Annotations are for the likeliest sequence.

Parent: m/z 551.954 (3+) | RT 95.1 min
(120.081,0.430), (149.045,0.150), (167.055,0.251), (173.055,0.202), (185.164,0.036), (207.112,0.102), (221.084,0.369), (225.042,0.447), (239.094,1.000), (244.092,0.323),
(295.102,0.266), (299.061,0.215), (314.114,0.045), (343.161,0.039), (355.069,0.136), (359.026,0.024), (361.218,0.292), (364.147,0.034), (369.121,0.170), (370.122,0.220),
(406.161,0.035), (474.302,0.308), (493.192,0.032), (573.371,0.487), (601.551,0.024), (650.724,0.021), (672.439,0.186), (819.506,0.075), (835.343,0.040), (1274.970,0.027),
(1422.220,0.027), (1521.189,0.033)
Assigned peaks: 361.218 y3, 474.302 y4, 573.371 y5, 672.439 y6, 819.506 y7, 173.055 b2, 244.092 b3, 343.161 b4, 835.343 b8, 364.147 internal SFE, 406.161 internal FEE, 493.192 internal SFEE, 120.081 imm. F
Top candidate: DGAVSFEEFVVLVSR [99%]
Chemical formula: C75H116N18O24; Monoisotopic mass: 1652.8410 Da; Share of listed intensity explained: 41%; Bond coverage: 8 of 14; Protein: Protein S100-A12 (S100A12, P79105); Location: 66-80

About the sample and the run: The sample is from Bos taurus. The sample: material: rumen fluid; extract: SDS lysate, in-gel tryptic digest. The protein sample was treated with trypsin for digestion. Note that the instrument was Q Exactive HF.